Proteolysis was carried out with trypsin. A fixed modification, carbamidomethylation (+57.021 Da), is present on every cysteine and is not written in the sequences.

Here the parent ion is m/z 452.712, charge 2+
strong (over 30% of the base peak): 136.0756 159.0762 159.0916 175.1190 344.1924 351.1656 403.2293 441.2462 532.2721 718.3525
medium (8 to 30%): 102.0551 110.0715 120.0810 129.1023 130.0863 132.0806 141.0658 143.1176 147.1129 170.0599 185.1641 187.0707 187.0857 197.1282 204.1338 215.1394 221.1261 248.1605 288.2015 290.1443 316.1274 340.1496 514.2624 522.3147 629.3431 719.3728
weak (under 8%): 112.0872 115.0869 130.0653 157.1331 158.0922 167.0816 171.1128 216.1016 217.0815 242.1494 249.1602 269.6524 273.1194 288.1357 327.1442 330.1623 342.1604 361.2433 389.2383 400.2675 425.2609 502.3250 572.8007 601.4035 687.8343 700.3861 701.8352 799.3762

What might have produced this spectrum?
- DAWEIDR - 99%

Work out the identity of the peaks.
102.0551 Imm-E, 112.0872 Imm-R-NH3, 158.0922 y1-NH3, 159.0762 a2, 159.0916 Imm-W, 175.1190 y1, 187.0707 b2, 273.1194 y2-NH3, 288.1357 internal WE-CO, 290.1443 y2, 316.1274 internal WE, 351.1656 y5-NH3++, 403.2293 y3, 514.2624 y4-H2O, 532.2721 y4, 718.3525 y5

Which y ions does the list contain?
y1, y2, y3, y4 and y5.

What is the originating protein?
Tyrosine-protein kinase Fgr (Fgr, P14234), residues 242 to 248.